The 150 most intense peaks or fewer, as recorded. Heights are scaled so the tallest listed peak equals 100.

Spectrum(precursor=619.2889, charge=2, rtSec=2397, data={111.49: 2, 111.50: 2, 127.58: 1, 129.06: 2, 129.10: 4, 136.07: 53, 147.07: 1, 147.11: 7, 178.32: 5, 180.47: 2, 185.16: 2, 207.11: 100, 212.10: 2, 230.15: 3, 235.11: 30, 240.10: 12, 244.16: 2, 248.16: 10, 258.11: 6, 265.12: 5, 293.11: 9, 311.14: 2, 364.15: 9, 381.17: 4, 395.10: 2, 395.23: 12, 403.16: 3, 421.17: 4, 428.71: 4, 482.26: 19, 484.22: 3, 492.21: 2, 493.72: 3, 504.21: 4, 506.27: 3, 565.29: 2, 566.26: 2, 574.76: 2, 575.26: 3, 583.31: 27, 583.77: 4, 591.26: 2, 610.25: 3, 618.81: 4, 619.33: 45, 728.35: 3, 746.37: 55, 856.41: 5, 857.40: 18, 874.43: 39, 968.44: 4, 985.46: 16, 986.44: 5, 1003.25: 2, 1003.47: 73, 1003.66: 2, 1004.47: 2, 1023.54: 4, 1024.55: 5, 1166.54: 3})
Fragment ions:
  147.11 y1 +K
  248.16 y2 +T
  395.23 y3 +F
  482.26 y4 +S
  583.31 y5 +T
  746.37 y6 +Y
  874.43 y7 +Q
  1003.47 y8 +E
  583.77 y9++ +Y
  235.11 b2 +AY
  364.15 b3 +E
  492.21 b4 +Q
  129.10 y1-H2O
  230.15 y2-H2O
  565.29 y5-H2O
  856.41 y7-H2O
  857.40 y7-NH3
  428.71 y7-H2O++
  985.46 y8-H2O
  986.44 y8-NH3
  493.72 y8-NH3++
  574.76 y9-H2O++
  575.26 y9-NH3++
  207.11 a2
  240.10 internal-EQ-H2O
  258.11 internal-EQ
  265.12 internal-YT
  293.11 internal-YE
  403.16 internal-YEQ-H2O
  421.17 internal-YEQ
  136.07 Imm-Y
  1004.47 y8 iso1
Rank 1: AYEQYTSFTK
Confidence in the match: 99%
Could also be: none
Modifications: none | Formula: C57H80N12O19 | Theoretical neutral mass: 1236.5663 Da | Error: -2.4 ppm | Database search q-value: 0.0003 | Observed mass: 1236.563 Da | Stretches of unproven order: none

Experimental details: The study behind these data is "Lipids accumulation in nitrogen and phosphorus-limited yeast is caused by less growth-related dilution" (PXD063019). Species listed for the study: Yarrowia lipolytica and Rhodotorula toruloides. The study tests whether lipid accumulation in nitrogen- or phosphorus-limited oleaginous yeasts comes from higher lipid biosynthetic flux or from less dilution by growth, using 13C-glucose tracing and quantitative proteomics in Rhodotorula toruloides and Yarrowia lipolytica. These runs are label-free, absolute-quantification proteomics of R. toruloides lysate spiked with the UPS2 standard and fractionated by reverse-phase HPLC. Proteins were proteolysed with trypsin. Note that fragmentation was by HCD.